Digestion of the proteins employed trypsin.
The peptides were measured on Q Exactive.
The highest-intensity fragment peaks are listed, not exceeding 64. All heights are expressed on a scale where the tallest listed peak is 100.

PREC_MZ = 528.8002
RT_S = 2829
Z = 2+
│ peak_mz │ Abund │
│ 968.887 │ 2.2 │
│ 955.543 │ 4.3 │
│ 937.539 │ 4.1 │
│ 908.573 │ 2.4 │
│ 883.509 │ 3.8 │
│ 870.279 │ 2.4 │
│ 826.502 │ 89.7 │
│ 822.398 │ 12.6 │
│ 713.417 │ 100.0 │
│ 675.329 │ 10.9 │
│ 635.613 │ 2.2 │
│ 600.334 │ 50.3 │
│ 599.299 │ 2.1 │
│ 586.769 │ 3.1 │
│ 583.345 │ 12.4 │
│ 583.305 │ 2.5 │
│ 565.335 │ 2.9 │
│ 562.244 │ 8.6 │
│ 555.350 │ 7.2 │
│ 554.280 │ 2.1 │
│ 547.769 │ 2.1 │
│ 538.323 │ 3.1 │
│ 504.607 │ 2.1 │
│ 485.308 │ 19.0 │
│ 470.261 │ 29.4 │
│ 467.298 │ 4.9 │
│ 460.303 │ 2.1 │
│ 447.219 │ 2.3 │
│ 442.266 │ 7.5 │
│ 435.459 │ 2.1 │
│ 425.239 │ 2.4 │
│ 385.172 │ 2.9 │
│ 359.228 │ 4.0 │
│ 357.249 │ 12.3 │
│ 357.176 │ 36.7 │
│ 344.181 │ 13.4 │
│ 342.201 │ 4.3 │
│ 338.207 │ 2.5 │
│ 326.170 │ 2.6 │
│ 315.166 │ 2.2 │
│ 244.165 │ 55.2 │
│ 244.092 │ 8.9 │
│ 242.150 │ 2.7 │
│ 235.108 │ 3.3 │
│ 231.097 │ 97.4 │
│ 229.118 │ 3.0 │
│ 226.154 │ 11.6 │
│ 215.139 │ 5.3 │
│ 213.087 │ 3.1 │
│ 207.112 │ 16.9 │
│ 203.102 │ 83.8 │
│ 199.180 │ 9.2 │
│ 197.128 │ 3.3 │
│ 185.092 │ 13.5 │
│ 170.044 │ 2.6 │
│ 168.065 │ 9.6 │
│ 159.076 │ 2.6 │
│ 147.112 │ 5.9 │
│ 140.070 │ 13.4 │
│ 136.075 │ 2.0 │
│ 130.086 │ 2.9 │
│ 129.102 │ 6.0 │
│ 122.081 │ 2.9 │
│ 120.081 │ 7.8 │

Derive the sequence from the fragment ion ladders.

Charge 2+ and m/z 528.8002 put the neutral mass of the precursor at 1055.586 Da.

y ladder, read from the C-terminal end, beginning with water plus a proton (19.018):
y1 147.112: +128.094 = K
y2 244.165: +97.053 = P
y3 357.249: +113.084 = L/I
y4 485.308: +128.059 = Q
y5 600.334: +115.026 = D
y6 713.417: +113.083 = L/I
y7 826.502: +113.085 = L/I
y8 955.543: +129.041 = E
Beyond the last y ion, up to the whole peptide (MH+): 101.05 = T

b series from the N-terminal end, starting value H+ (1.007):
b2 231.097: +230.090 = possibly E + T, or M + V
b3 344.181: +113.084 = L/I

The sequence assigned to this spectrum is TEILDQLPK, and its computed mass is 1055.586 Da. Caveat: nothing in these steps tells L from I.

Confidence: confident
Labelled peaks: 129.102 y1-H2O+ | 130.086 y1-NH3+ | 147.112 y1+ | 203.102 a2+ | 213.087 b2-H2O+ | 226.154 y2-H2O+ | 229.118 int. LD | 231.097 b2+ | 242.150 int. QL | 244.092 int. DQ | 244.165 y2+ | 326.170 b3-H2O+ | 342.201 int. ILD | 344.181 b3+ | 357.176 int. LDQ | 357.249 y3+ | 467.298 y4-H2O+ | 470.261 int. ILDQ | 485.308 y4+ | 554.280 b5-H2O+ | 583.305 y5-NH3+ | 600.334 y5+ | 713.417 y6+ | 826.502 y7+ | 937.539 y8-H2O+ | 955.543 y8+